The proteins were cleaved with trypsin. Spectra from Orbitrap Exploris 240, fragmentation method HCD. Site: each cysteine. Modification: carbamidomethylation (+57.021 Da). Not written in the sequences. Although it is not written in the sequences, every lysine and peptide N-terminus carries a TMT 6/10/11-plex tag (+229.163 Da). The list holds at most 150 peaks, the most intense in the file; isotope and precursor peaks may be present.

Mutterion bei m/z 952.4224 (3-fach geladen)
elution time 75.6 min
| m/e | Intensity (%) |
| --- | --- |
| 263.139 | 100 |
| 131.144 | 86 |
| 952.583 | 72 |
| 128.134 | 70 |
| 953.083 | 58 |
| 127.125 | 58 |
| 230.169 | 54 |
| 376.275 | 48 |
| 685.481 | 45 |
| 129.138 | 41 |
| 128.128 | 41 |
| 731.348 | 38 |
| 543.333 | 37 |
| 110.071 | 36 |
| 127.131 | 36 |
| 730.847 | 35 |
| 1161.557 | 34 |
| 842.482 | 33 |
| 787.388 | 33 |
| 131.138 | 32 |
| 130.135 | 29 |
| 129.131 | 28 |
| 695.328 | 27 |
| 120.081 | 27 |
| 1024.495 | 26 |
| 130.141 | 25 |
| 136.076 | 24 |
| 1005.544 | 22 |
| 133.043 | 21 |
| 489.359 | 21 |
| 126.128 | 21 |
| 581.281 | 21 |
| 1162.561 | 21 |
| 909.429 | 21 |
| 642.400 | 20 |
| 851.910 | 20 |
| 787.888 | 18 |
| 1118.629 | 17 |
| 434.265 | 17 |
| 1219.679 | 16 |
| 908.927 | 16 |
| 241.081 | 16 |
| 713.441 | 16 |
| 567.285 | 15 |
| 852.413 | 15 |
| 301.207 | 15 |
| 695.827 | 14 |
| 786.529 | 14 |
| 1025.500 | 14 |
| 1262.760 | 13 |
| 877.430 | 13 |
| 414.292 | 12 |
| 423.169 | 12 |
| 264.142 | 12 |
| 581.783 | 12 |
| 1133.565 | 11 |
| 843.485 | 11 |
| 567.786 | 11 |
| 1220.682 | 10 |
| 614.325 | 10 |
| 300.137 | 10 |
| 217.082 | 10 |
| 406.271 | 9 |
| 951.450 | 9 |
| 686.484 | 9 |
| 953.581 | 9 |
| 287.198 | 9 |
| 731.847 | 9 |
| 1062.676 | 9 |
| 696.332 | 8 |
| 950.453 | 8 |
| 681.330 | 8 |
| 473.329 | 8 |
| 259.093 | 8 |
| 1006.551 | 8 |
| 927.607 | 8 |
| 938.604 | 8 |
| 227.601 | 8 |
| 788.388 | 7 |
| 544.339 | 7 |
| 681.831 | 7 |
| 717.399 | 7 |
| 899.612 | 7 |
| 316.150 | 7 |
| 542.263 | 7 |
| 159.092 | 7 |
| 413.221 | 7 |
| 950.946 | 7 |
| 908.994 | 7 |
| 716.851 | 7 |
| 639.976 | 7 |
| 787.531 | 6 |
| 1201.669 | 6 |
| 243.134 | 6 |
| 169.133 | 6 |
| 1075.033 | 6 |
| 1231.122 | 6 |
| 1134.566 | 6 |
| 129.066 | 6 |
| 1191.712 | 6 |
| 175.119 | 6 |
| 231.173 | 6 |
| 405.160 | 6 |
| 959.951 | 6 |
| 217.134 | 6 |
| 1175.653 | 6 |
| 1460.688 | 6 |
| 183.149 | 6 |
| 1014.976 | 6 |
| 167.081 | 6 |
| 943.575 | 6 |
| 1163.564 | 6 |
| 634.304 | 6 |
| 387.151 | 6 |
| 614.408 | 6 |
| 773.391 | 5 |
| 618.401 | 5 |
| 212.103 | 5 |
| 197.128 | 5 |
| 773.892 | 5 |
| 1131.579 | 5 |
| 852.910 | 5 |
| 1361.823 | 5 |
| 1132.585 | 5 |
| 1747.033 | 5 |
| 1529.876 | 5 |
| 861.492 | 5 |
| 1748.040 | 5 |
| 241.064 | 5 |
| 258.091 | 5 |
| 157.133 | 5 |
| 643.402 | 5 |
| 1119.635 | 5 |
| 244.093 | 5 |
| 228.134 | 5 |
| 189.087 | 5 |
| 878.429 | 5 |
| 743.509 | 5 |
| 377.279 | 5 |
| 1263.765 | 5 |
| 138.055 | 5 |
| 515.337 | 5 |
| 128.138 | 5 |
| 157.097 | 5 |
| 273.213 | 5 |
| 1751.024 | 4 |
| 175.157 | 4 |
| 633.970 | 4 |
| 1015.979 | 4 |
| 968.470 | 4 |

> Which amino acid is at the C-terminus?
F, that is, phenylalanine.

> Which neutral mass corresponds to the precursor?
Multiplying (m/z − 1.00728) by 3 gives a neutral mass of 2854.245 Da.

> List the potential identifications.
1. GFPWCFHPMAIENTQEEECPF - confident, 99%

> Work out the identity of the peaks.
110.071 imm(H), 120.081 imm(F), 126.128 reporter, 127.125 reporter, 127.131 reporter, 128.128 reporter, 128.134 reporter, 128.138 reporter, 129.131 reporter, 129.138 reporter, 130.135 reporter, 130.141 reporter, 131.138 reporter, 131.144 reporter, 133.043 imm(C(cam)), 159.092 imm(W), 230.169 tag ion, 231.173 tag ion M+1, 263.139 y2, 264.142 y2 M+1, 300.137 internal PMA, 387.151 internal QEE, 405.160 y3-H2O, 406.271 a2, 413.221 internal PMAI, 423.169 y3, 434.265 b2, 542.263 internal PMAIE, 581.281 b7(2+), 581.783 b7(2+) M+1, 695.328 b9(2+), 695.827 b9(2+) M+1, 696.332 b9(2+) M+2, 717.399 b4, 730.847 b10(2+), 731.348 b10(2+) M+1, 731.847 b10(2+) M+2, 787.388 b11(2+), 787.888 b11(2+) M+1, 788.388 b11(2+) M+2, 851.910 b12(2+), 852.413 b12(2+) M+1, 852.910 b12(2+) M+2, 877.430 b5, 878.429 b5 M+1, 908.927 b13(2+), 909.429 b13(2+) M+1, 950.453 b14-H2O(2+), 1014.976 b15-NH3(2+), 1024.495 b6, 1025.500 b6 M+1, 1133.565 a7, 1134.566 a7 M+1, 1161.557 b7, 1162.561 b7 M+1, 1163.564 b7 M+2, 1460.688 b10

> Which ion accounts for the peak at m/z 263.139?
m/z 263.139 represents y2, namely the last 2 residues (PF), charge 1+.

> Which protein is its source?
Trefoil factor 1 (Tff1, Q08423), residues 67 to 87.